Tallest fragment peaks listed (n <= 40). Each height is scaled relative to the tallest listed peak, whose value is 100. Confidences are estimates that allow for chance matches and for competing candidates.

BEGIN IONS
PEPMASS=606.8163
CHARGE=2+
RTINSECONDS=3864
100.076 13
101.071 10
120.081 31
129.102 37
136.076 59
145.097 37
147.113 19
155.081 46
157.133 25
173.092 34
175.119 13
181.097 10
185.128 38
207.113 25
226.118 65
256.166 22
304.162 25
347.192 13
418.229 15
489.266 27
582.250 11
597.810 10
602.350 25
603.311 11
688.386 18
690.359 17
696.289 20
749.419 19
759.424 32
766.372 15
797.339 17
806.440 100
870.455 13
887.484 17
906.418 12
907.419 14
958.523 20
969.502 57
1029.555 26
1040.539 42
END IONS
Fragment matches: y1 +K 147.113, y3 +AE 347.192, y4 +A 418.229, y5 +A 489.266, y6 +I 602.350, y7 +F 749.419, y8 +G 806.440, y9 +Y 969.502, y10 +A 1040.539, b2 +AT 173.092, y1-H2O 129.102, b2-H2O 155.081, b3-H2O 226.118, a2 145.097, p-H2O^2+ 597.810, internal IA-CO 157.133, internal IA 185.128, internal IAA 256.166, immonium F 120.081, immonium Y 136.076
Peptide: ATAYGFIAAAEK
Assignment confidence: 99%
Close rivals: -
Mods: none
Elemental formula: C56H85N13O17
Mass error: -0.5 ppm
Share of listed intensity explained: 68%
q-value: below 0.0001
Order not shown by the fragments: A1-T2, A10-E11

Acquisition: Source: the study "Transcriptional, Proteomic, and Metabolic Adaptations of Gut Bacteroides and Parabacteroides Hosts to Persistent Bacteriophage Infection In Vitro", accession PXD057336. Digestion of the proteins employed trypsin. Note that the data were acquired on Orbitrap Exploris 480 with HCD fragmentation.